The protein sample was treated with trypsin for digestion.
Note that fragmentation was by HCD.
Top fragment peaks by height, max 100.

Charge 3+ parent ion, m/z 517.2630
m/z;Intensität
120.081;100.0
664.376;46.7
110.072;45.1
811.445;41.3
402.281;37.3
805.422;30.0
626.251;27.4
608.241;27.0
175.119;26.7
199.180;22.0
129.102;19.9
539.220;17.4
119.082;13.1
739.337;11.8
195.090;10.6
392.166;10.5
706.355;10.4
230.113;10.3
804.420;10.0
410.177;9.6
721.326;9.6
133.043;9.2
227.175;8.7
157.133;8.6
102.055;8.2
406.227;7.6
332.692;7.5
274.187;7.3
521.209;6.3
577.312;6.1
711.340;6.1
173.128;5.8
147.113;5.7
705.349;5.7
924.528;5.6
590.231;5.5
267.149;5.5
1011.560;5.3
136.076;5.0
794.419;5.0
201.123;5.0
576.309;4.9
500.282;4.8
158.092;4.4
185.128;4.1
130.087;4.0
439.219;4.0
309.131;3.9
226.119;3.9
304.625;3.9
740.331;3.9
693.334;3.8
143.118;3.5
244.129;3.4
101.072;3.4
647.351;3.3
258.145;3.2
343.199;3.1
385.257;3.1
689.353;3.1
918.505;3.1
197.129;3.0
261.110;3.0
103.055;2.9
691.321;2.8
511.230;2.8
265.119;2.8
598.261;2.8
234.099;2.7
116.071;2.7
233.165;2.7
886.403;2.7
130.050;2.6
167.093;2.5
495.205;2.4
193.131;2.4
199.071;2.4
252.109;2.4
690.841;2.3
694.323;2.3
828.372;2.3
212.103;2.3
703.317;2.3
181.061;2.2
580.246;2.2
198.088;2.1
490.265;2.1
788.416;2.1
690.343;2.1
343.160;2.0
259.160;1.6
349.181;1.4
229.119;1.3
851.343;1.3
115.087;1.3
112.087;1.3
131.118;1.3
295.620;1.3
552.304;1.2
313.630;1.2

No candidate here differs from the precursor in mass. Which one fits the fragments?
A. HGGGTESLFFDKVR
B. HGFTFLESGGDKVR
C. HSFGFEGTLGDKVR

The answer is HGGGTESLFFDKVR, option A.

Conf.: 99%
Annotated peaks: {"Imm-F": 120.081, "y5+": 664.376, "Imm-H": 110.072, "y6+": 811.445, "y3+": 402.281, "b7+": 626.251, "b7-H2O+": 608.241, "y1+": 175.119, "b6+": 539.220, "b8+": 739.337, "b2+": 195.090, "b5-H2O+": 392.166, "b5+": 410.177, "b8-H2O+": 721.326, "Imm-E": 102.055, "y6++": 406.227, "y5++": 332.692, "y2+": 274.187, "b6-H2O+": 521.209, "a8+": 711.340, "internal-SL-CO": 173.128, "y7+": 924.528, "y8+": 1011.560, "y6-NH3+": 794.419, "internal-SL": 201.123, "y4-NH3+": 500.282, "y1-NH3+": 158.092, "b4+": 309.131, "b7-H2O++": 304.625, "internal-DK": 244.129, "y5-NH3+": 647.351, "internal-DKV": 343.199, "y3-NH3+": 385.257, "b6-H2O++": 261.110, "a7+": 598.261, "b3-H2O+": 234.099, "b9+": 886.403, "a2+": 167.093, "y3-NH3++": 193.131, "b3+": 252.109, "internal-FDKV": 490.265, "y4++": 259.160, "Imm-R-NH3": 112.087, "b7++": 313.630}